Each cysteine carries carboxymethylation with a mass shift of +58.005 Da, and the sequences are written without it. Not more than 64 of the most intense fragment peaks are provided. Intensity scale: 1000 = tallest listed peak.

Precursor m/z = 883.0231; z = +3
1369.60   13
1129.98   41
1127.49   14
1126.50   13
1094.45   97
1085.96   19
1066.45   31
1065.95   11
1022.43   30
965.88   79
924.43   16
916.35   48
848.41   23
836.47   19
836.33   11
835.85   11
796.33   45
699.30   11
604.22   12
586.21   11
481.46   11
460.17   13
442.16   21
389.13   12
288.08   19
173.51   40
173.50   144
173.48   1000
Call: N(+0.98)GDTAGSIVCGEDGWSDKPACYER 0.98
Molecular formula: C108H159N29O45S2 | Calculated monoisotopic mass: 2646.0486 Da | Mass error: -0.4 ppm | Backbone bonds with an ion: 12 of 23 | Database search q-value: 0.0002
Fragment matches: 288.08 b3; 389.13 b4; 442.16 b5-H2O; 460.17 b5; 586.21 b7-H2O; 604.22 b7; 699.30 b8-H2O; 796.33 y6; 835.85 y14 2+; 916.35 y15 2+; 924.43 y7; 965.88 y16 2+; 1022.43 y17 2+; 1065.95 y18 2+; 1094.45 y19 2+; 1126.50 y9; 1129.98 y20 2+; 1369.60 y11

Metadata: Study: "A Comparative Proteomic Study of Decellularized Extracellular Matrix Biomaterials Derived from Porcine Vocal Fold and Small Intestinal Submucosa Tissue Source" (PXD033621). This sample is of Sus scrofa origin. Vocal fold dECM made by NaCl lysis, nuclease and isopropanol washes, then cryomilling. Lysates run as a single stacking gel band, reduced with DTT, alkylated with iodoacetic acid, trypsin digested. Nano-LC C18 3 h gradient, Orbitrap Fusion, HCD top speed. Experimental condition: material: vocal fold; treatment: native (not decellularized). Proteolysis: trypsin. Recorded on Orbitrap Fusion.